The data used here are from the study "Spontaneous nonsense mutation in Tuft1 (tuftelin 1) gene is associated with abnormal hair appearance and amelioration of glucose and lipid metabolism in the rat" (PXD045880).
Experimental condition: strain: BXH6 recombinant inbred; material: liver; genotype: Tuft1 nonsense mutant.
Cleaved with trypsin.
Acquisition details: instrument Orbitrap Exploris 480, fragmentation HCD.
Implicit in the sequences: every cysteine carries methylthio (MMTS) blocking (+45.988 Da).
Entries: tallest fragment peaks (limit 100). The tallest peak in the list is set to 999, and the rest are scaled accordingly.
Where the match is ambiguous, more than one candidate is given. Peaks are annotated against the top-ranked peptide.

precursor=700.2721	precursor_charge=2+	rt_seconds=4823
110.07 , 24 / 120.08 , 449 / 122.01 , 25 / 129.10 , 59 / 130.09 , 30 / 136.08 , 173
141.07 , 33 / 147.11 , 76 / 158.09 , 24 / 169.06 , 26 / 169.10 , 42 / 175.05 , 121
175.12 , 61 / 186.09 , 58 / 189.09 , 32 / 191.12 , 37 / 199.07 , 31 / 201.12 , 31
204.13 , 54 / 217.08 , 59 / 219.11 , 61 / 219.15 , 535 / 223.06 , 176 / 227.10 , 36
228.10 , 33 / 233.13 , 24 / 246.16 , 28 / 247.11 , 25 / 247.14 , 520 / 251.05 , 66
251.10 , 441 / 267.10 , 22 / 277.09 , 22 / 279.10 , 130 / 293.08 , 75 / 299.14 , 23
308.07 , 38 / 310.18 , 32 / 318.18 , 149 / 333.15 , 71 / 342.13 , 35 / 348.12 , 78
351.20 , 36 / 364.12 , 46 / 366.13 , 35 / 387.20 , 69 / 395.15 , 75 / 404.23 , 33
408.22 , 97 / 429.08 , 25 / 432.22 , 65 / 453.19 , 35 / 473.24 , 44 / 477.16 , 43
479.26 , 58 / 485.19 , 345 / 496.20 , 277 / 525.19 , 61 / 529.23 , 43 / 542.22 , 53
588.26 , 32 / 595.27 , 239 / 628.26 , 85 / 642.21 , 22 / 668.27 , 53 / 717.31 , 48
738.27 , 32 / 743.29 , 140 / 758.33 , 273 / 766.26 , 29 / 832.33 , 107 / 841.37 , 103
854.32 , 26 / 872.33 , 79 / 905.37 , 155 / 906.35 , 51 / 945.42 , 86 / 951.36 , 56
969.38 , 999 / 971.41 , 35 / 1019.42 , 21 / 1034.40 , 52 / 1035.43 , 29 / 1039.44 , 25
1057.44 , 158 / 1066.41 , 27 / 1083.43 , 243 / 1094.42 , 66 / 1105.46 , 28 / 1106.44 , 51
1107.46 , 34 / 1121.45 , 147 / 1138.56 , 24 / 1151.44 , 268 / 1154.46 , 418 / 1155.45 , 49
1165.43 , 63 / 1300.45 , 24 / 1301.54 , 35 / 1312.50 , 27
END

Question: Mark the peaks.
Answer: {"175.12": "y1 +R", "246.16": "y2 +A", "395.15": "y3 +C", "496.20": "y4 +T", "595.27": "y5 +V", "758.33": "y6 +Y", "905.37": "y7 +M[Oxidation]", "453.19": "y7++", "1034.40": "y8 +E", "1121.45": "y9 +S", "279.10": "b2 +DY", "366.13": "b3 +S", "642.21": "b5 +EM[Oxidation]", "158.09": "y1-NH3", "841.37": "y7-CH4SO", "1057.44": "y9-CH4SO", "348.12": "b3-H2O", "477.16": "b4-H2O", "251.10": "a2", "668.27": "p-CH4SO++", "364.12": "internal-SEM[Oxidation]", "136.08": "Imm-Y"}

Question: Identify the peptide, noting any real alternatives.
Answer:
1. DYSEM[Oxidation]YVTCAR [99%]
Likely interfering peptide: VFANPEDCAGFGK [z=2] - y1 147.11, y2 204.13, b2 247.14, b3 318.18, y3 351.20, y4 408.22, b4 432.22, y5 479.26, y6 628.26, y7 743.29, y8 872.33, y9 969.38, y10 1083.43, y11 1154.46, y12 1301.54